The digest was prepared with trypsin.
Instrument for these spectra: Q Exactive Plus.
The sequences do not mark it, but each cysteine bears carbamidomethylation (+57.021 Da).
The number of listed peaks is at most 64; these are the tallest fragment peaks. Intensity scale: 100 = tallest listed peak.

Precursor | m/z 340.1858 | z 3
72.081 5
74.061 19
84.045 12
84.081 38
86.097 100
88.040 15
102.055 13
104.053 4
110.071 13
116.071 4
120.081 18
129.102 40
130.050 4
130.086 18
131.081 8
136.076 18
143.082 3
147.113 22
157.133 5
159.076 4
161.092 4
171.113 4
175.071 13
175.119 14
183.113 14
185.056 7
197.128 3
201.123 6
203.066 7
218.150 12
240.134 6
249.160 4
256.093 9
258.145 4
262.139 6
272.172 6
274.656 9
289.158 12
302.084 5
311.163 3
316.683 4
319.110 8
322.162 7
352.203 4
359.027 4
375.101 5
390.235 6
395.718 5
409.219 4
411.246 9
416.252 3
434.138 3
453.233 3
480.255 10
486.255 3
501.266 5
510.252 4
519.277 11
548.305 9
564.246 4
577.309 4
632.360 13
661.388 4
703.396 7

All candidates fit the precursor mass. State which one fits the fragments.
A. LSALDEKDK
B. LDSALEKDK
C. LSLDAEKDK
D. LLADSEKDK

Option B: LDSALEKDK.

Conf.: 0.99
Ions assigned:
y1++ 74.06
E-H2O immonium 84.05
K-NH3 immonium 84.08
L/I immonium 86.10
D immonium 88.04
E immonium 102.06
y1-H2O 129.10
y1-NH3 130.09
y1 147.11
a2 201.12
y2 262.14
y5++ 316.68
y6++ 352.20
y3 390.24
y7++ 395.72
y8++ 453.23
internal-LEKD 486.26
y4-H2O 501.27
y4 519.28
y5 632.36
y6 703.40